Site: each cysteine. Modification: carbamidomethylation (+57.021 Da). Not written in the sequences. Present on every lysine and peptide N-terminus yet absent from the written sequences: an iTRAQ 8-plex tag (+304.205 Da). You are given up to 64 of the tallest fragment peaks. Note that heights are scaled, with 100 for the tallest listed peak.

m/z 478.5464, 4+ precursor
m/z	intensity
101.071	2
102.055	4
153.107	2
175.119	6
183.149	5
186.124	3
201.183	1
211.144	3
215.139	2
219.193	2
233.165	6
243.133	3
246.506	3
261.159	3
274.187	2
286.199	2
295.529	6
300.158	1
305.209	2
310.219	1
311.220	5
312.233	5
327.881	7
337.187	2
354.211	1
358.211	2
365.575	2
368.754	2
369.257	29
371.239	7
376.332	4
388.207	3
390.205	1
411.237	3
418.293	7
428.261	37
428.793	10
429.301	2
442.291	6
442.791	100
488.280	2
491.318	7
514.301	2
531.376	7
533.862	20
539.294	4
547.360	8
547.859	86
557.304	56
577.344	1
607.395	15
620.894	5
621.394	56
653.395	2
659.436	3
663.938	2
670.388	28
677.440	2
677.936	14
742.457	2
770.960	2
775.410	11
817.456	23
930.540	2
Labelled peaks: y1 +R at 175.119 | y2 +V at 274.187 | y3 +P at 371.239 | y3(2+) at 186.124 | y4 +G at 428.261 | y5 +E at 557.304 | y6 +L at 670.388 | y7 +F at 817.456 | y8 +L at 930.540 | y9(2+) +P at 514.301 | b1(2+) +K at 369.257 | b2(2+) +F at 442.791 | b3(2+) +P at 491.318 | b4(2+) +L at 547.859 | b5(2+) +F at 621.394 | b6(2+) +L at 677.936 | b7(2+) +E at 742.457 | b8(2+) +G at 770.960 | y3-NH3 at 354.211 | y4-NH3 at 411.237 | y5-H2O at 539.294 | internal-PL-CO at 183.149 | internal-PL at 211.144 | internal-LE-CO at 215.139 | internal-LF-CO at 233.165 | internal-LE at 243.133 | internal-LF at 261.159 | internal-FPL at 358.211 | Imm-E at 102.055
Match: KFPLFLEGPVR
P(correct): 0.99
Runners-up: nothing close
Modified residues: only the fixed ones
Elemental formula: C78[13C]14H147N21[15N]2O20
Mass error: -2.0 ppm
Explained intensity: 76%
Backbone bonds with an ion: 10 of 10
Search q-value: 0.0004
Species: Phaeodactylum tricornutum
Observed mass: 1910.156 Da

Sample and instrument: The sample was obtained from Phaeodactylum tricornutum. Conditions of this sample: material: cells. The digest was prepared with trypsin. These spectra were measured on LTQ Orbitrap Velos.